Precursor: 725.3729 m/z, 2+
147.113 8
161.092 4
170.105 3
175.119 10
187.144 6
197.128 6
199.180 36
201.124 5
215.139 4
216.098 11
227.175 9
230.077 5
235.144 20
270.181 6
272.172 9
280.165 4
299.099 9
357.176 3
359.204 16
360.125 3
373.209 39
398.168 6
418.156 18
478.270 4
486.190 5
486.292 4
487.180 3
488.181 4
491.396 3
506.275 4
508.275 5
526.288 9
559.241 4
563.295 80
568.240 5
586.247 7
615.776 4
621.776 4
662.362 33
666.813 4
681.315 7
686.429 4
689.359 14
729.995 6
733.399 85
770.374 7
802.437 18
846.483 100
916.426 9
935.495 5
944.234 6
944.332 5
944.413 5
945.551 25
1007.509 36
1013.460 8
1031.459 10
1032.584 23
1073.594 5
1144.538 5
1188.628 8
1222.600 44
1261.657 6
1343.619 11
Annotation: 175.119 (y(1) +R), 272.172 (y(2) +P), 359.204 (y(3) +S), 506.275 (y(4) +F), 563.295 (y(5) +G), 662.362 (y(6) +V), 733.399 (y(7) +A), 846.483 (y(8) +L), 945.551 (y(9) +V), 1032.584 (y(10) +S), 1261.657 (y(12) +ND), 418.156 (b(4)), 487.180 (b(5)-18), 586.247 (b(6)-18), 770.374 (b(8)-18), 161.092 (a(2)), 216.098 (internal-TN), 230.077 (internal-ND)
Possible sequences: {"STNDSVLAVGFSPR": "confident, 99%"}
Molecular formula: C62H100N18O22; Precursor error: +3.6 ppm; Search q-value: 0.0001; Protein match: Echinoderm microtubule-associated protein-like 3 (Eml3, Q8VC03); Position in protein: 404-417; Observed mass: 1448.731 Da; Stretches of unproven order: S1-T2, N3-D4

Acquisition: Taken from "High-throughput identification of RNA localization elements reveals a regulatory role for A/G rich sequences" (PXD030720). The sample derives from Mus musculus. The study identifies RNA sequence elements in mouse 3′ UTRs that direct transcripts to neurites, using a massively parallel reporter assay in neuronal cell lines. Proteins binding the identified localization elements were found by pull-down with desthiobiotinylated RNA probes from lysates of differentiated CAD or N2a cells, followed by LC-MS/MS. The sample was digested using trypsin. Note that the instrument was Q Exactive HF. Where isotope peaks gave a fragment's charge, it was converted to its singly charged m/z.